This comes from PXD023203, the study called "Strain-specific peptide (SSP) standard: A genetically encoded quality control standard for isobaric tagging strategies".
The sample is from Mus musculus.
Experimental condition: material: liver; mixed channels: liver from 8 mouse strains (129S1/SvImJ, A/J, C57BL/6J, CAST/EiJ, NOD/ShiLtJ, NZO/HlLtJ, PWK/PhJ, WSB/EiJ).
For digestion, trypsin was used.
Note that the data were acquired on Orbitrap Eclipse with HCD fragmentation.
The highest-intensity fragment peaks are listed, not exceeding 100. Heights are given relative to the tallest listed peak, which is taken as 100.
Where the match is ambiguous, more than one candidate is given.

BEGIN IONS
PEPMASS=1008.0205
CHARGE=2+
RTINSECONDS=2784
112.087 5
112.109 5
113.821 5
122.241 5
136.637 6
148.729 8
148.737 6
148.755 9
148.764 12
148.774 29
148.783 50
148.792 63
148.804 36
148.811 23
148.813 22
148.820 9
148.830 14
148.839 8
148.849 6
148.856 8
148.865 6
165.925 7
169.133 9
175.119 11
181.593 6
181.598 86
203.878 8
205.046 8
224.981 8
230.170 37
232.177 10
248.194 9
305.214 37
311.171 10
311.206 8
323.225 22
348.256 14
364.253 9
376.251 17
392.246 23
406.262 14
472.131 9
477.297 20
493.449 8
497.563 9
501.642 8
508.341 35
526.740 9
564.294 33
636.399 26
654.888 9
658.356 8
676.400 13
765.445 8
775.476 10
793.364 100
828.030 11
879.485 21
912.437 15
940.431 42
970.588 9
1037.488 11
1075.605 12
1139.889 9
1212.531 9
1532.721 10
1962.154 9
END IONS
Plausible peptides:
1. (tmtpro)-SGDNDFPVNEQGK(tmtpro) (confidence 99%)
Modifications: a TMTpro tag on the N-terminus and a TMTpro tag on K13 | Chemical formula: C74[13C]14H137N19[15N]4O30 | Calculated mass: 2014.0253 Da | Backbone bonds with an ion: 9 of 12 | Source protein: Aldo-keto reductase family 1 member C13 (Akr1c13, Q8VC28)
Matched peaks:
508.341,y2
636.399,y3
765.445,y4
879.485,y5
1075.605,y7
392.246,b1
564.294,b3
793.364,b5
940.431,b6
1037.488,b7
364.253,a1
912.437,a6
311.171,internal PVN
305.214,intact tag